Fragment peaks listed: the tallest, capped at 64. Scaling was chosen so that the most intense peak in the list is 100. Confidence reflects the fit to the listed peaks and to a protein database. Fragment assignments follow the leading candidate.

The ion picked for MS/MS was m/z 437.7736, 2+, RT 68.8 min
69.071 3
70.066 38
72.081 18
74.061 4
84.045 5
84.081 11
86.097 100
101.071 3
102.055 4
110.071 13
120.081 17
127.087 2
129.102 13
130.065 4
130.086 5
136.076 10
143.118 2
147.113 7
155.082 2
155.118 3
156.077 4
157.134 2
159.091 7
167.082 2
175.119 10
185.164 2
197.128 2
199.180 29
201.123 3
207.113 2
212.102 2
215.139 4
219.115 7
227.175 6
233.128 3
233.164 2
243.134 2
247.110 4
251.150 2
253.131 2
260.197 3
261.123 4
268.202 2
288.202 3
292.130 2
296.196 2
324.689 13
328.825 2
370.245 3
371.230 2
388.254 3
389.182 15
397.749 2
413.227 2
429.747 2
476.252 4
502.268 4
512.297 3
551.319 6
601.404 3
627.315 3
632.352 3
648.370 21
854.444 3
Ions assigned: y1 = 147.113 | y2 = 260.197 | y3 = 388.254 | y4 = 551.319 | y5 = 648.370 | y5 2+ = 324.689 | b2 = 227.175 | y1-H2O = 129.102 | y1-NH3 = 130.086 | y3-H2O = 370.245 | y3-NH3 = 371.230 | a2 = 199.180 | internal PY-CO = 233.128 | internal PY = 261.123 | internal YQ = 292.130 | internal PYQ = 389.182 | internal LPYQ = 502.268 | imm(P) = 70.066 | imm(Q-NH3) = 84.045 | imm(K-NH3) = 84.081 | imm(L/I) = 86.097 | imm(Q) = 101.071 | imm(Y) = 136.076
Shortlist:
* ILPYQLK [95%]
Modified residues: none; Elemental formula: C43H71N9O10; Error: +0.3 ppm; Protein's organism: Mus musculus; Precursor neutral mass: 873.533 Da

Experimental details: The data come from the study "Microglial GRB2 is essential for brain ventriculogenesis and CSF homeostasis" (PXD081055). Material from Mus musculus was analysed. Experimental condition: material: whole brain; genotype: wild type (Grb2 fl/fl control). The enzyme used for digestion was trypsin. Run on Q Exactive Plus, fragmented with HCD.